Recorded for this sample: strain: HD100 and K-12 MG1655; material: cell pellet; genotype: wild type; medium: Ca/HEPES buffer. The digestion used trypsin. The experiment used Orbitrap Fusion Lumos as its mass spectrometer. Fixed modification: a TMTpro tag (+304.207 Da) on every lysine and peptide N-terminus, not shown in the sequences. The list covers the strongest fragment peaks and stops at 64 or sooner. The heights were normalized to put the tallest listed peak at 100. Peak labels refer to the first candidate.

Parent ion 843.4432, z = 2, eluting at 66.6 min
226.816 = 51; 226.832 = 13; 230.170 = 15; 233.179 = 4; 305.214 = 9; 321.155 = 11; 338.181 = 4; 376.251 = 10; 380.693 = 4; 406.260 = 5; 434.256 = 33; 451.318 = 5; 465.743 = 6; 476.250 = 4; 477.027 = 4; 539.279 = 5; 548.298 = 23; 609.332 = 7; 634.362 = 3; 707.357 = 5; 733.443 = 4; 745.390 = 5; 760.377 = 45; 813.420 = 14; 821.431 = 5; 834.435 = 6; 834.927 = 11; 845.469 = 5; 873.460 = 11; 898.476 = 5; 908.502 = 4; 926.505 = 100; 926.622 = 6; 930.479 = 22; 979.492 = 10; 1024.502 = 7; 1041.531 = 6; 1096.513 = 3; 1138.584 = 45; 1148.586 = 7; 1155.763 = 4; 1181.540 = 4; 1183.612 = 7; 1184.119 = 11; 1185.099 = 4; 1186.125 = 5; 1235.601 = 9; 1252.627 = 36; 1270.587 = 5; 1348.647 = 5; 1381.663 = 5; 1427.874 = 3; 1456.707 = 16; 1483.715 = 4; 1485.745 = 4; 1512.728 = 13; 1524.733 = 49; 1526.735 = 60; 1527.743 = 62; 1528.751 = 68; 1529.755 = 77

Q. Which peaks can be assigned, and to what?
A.
- 338.181: y2 +YR
- 609.332: y5 +ATV
- 813.420: y7 +GF
- 926.505: y8 +I
- 1041.531: y9 +D
- 1138.584: y10 +P
- 1252.627: y11 +N
- 434.256: b1 +E
- 548.298: b2 +N
- 760.377: b4 +PD
- 873.460: b5 +I
- 930.479: b6 +G
- 1148.586: b8 +FA
- 321.155: y2-NH3
- 908.502: y8-H2O
- 1024.502: y9-NH3
- 1235.601: y11-NH3
- 406.260: a1
- 845.469: a5
- 834.435: precursor-H2O++
- 834.927: precursor-NH3++
- 305.214: intact tag

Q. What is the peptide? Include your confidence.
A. ENPDIGFATVYR
Confidence in the match: 0.99

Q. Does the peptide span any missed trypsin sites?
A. Zero missed sites.

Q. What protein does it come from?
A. Ferric uptake regulation protein (fur, Q6MKF0), residues 70 to 81.

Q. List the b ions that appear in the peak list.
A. b1, b2, b4, b5, b6 and b8.